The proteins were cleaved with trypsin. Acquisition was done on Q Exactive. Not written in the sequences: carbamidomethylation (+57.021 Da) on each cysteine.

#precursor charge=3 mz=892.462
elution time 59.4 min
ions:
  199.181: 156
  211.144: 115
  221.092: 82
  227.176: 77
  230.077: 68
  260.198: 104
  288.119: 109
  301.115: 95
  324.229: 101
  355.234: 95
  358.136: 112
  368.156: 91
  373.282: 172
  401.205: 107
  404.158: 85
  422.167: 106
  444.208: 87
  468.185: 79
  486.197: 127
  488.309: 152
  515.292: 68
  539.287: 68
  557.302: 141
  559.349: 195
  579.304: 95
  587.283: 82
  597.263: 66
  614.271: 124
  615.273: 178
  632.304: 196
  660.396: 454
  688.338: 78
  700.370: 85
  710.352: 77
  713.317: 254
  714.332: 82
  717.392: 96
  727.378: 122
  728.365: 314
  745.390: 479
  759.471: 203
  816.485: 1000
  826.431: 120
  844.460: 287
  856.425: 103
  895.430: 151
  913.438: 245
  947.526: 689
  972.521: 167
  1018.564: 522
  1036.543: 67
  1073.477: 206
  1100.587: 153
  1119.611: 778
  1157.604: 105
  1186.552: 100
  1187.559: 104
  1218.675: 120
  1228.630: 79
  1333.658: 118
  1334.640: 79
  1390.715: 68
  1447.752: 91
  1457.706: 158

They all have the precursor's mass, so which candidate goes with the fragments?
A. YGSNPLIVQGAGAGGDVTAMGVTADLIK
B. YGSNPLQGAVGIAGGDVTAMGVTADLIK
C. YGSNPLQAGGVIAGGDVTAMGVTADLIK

Chosen: A (YGSNPLIVQGAGAGGDVTAMGVTADLIK). Count of matched b and y ions: 23 for A, 19 for B and 19 for C.

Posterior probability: 99%
Ion assignments: y8 = 816.485, y11 = 1119.611, y9 = 947.526, y10 = 1018.564, b7 = 745.390, y6 = 660.396, b7-NH3 = 728.365, b8 = 844.460, y7 = 759.471, b6 = 632.304, y5 = 559.349, b6-NH3 = 615.273, y3 = 373.282, b9 = 972.521, b16 = 1457.706, internal LI-CO = 199.181, b11 = 1100.587, y4 = 488.309, b7-H2O = 727.378, y12 = 1218.675, internal PL = 211.144, internal TAD = 288.119, internal TADL = 401.205, b4 = 422.167, b12 = 1157.604, y2 = 260.198, internal PLI = 324.229, a7 = 717.392, internal AGGD = 301.115, y15 = 1447.752, b4-H2O = 404.158, b2 = 221.092, b13 = 1228.630, internal LI = 227.176, internal GGD = 230.077, y14 = 1390.715